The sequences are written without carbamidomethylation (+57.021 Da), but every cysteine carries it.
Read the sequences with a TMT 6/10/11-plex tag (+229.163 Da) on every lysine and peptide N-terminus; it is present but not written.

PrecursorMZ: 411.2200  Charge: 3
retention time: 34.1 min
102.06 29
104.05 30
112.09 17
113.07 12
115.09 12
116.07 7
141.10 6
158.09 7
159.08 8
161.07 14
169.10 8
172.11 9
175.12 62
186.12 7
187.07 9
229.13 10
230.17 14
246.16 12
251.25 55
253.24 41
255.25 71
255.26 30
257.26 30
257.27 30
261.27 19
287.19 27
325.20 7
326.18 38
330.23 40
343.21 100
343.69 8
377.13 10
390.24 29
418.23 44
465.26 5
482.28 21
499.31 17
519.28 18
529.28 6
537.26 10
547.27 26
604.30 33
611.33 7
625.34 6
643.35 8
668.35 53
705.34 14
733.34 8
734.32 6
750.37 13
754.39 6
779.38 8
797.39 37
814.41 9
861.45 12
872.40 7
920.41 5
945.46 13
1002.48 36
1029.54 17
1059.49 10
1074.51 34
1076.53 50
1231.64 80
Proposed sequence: GMEGERPAR (near certain, 99%)
Monoisotopic mass: 1230.6342 Da; Mass error: +3.2 ppm; Cleavages seen: 8 of 8; From protein: Ribosomal protein S10 (A0A3Q2FWB5); Protein positions: 109-117; Observed mass: 1230.638 Da; Stretches of unproven order: none
Ions assigned:
102.06  E immonium
104.05  M immonium
112.09  R-NH3 immonium
141.10  PA-CO internal
158.09  y1-NH3
159.08  EG-CO internal
169.10  PA internal
172.11  y3++
175.12  y1
187.07  EG internal
229.13  y2-NH3
230.17  tag ion
246.16  y2
287.19  b1
325.20  y3-H2O
326.18  y3-NH3
343.21  y3
390.24  a2
418.23  b2
482.28  y4-NH3
499.31  y4
519.28  a3
547.27  b3
604.30  b4
611.33  y5-NH3
668.35  y6-NH3
705.34  a5
733.34  b5
797.39  y7-NH3
814.41  y7
945.46  y8
1231.64  precursor

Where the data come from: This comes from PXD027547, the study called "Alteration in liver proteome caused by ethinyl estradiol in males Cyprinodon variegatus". Sample species: Cyprinodon variegatus. The sample: run type: fraction series; material: liver; sex: male; TMT mix: 5 ethinyl estradiol 100 ng/L pools and 5 solvent control (DMSO) pools; time: 7 days exposure. Digestion was done with trypsin. What were the spectra measured on? LTQ Orbitrap Elite.